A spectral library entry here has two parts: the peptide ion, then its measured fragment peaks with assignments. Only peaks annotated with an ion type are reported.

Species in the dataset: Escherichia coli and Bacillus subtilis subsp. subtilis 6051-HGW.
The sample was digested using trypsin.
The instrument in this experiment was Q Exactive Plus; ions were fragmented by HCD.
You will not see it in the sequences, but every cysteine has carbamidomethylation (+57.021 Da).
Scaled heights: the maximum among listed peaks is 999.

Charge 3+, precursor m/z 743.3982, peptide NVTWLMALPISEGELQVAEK
159.091 62 imm(W)
183.149 565 internal-LP-CO
186.124 605 a2
187.071 48 internal-EG
200.140 70 internal-QV-CO
201.122 71 internal-VT
211.144 232 internal-LP
214.119 226 b2
217.081 71 internal-SE
228.133 69 internal-QV
274.104 67 internal-SEG
276.155 63 y2
280.167 71 internal-PIS-H2O
282.180 64 internal-ALP
288.134 118 internal-TW
297.156 104 b3-H2O
298.140 52 b3-NH3
298.175 83 internal-PIS
316.167 75 internal-LMA
347.192 215 y3
401.217 76 internal-TWL
446.261 292 y4
483.237 104 b4-H2O
574.318 105 y5
614.331 73 b5
650.343 442 y12^2
687.404 263 y6
698.376 81 y13-NH3^2
727.355 62 b6-H2O
745.368 77 b6
798.401 66 b7-H2O
799.387 204 b7-NH3
873.464 567 y8
911.471 89 b8-H2O
929.497 115 b8
1002.518 203 y9
1089.540 999 y10
1202.631 111 y11
1299.672 710 y12
Confidence: 90%